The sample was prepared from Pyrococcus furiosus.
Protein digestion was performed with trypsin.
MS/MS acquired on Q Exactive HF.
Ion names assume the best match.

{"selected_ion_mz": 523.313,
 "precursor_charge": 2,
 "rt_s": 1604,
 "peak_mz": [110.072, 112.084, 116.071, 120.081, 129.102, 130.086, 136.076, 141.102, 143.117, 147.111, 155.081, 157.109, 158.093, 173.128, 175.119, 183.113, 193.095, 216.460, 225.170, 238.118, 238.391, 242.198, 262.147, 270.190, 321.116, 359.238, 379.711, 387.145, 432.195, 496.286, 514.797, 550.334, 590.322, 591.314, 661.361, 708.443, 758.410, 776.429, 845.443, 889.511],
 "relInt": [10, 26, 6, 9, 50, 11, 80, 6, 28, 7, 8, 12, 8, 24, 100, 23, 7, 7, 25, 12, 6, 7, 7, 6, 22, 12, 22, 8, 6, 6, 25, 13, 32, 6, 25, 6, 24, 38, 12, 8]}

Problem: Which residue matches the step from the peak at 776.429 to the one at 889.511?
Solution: Difference 113.082, in line with leucine or isoleucine (L/I) (residue mass 113.084).

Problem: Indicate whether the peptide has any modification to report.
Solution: No reportable modification.

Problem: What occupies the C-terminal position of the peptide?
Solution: It is arginine (R).

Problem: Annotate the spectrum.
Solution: 175.119 = y1, 136.076 = imm(Y), 776.429 = y6, 514.797 = p-NH3++, 661.361 = y5-H2O, 758.410 = y6-H2O, 379.711 = y6-H2O++, 550.334 = y4, 157.109 = y1-H2O, 158.093 = y1-NH3, 889.511 = y7, 242.198 = a2, 270.190 = b2, 496.286 = b4, 708.443 = b6

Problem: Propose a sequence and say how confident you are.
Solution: RIPEIVYR
How sure: almost certain, 99%

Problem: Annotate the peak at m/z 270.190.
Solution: At m/z 270.190 the ion is b2, which denotes the first 2 residues (RI), charge 1+.

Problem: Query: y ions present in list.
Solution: y1, y4, y6 and y7.

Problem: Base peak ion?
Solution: What appears at m/z 175.119 is y1, namely the last residue (R), charge 1+.